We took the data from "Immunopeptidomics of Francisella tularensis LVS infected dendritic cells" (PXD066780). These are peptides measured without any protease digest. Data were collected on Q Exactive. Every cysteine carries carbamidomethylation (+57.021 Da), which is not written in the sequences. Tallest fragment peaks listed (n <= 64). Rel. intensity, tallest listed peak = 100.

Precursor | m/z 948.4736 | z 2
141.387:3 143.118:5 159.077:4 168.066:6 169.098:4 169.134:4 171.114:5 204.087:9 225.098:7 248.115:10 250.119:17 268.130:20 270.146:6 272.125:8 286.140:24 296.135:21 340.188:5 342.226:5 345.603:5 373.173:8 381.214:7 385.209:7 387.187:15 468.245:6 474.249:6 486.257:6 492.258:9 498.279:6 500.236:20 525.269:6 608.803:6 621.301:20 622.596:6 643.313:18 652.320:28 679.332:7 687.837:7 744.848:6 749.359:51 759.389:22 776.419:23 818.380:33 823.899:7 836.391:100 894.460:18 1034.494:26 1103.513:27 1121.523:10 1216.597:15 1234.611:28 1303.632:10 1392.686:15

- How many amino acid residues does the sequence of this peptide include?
  20 residues.

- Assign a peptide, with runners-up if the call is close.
  1. HSAPVEGASPTSISAVDGLT, confident

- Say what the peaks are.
  143.118 [internal AV-CO]; 159.077 [internal SA]; 169.098 [internal AP]; 171.114 [internal AV]; 225.098 [b2]; 268.130 [internal VEG-H2O]; 272.125 [internal VDG]; 286.140 [internal VEG]; 296.135 [b3]; 373.173 [internal SPTS]; 385.209 [internal VDGL]; 387.187 [y4-H2O]; 474.249 [b5-H2O]; 486.257 [y5-H2O]; 492.258 [b5]; 608.803 [b13-H2O²⁺]; 621.301 [b6]; 652.320 [b14-H2O²⁺]; 687.837 [b15-H2O²⁺]; 749.359 [b8]; 818.380 [b9-H2O]; 836.391 [b9]; 1034.494 [b11]; 1103.513 [b12-H2O]; 1121.523 [b12]; 1216.597 [b13-H2O]; 1234.611 [b13]; 1303.632 [b14-H2O]; 1392.686 [b15]